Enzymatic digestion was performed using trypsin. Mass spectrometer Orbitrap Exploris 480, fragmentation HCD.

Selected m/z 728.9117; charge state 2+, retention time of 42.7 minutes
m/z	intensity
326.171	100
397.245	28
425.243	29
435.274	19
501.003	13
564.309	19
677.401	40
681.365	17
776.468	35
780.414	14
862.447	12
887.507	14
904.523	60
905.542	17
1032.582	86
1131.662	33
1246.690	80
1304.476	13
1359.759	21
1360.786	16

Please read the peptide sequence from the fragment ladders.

The precursor m/z of 728.9117 at charge 2+ translates to a neutral mass of 1455.809 Da.

y-ion series, C-terminus onward, starting at 19.018 (water plus a proton):
y? 435.274: +416.256 = a gap, not read here
y? 564.309: +129.035 = E
y? 677.401: +113.092 = L/I
y? 776.468: +99.067 = V
y? 904.523: +128.055 = Q
y? 1032.582: +128.059 = Q
y? 1131.662: +99.080 = V
y? 1246.690: +115.028 = D
y? 1359.759: +113.069 = L/I
Final y -> MH+: 97.06 = P

b ladder, read from the N-terminal end, beginning with a proton (1.007):
b? 326.171: +325.164 = a gap, not read here
b? 425.243: +99.072 = V
b? 681.365: +256.122 = perhaps Q + Q
b? 780.414: +99.049 = V

That gives PLDVQQVLE<416.256>; these steps do not settle the rest. Leu and Ile weigh the same, so both are written L.

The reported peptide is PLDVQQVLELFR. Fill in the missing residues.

Gap 416.256 -> LFR (416.254)
Calculated mass 1455.809 Da; observed 1455.809 Da.

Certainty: 0.99
Marked peaks: 435.274 [y3] | 564.309 [y4] | 677.401 [y5] | 776.468 [y6] | 904.523 [y7] | 1032.582 [y8] | 1131.662 [y9] | 1246.690 [y10] | 1359.759 [y11] | 326.171 [b3] | 425.243 [b4] | 681.365 [b6] | 780.414 [b7] | 887.507 [y7-17] | 397.245 [a4]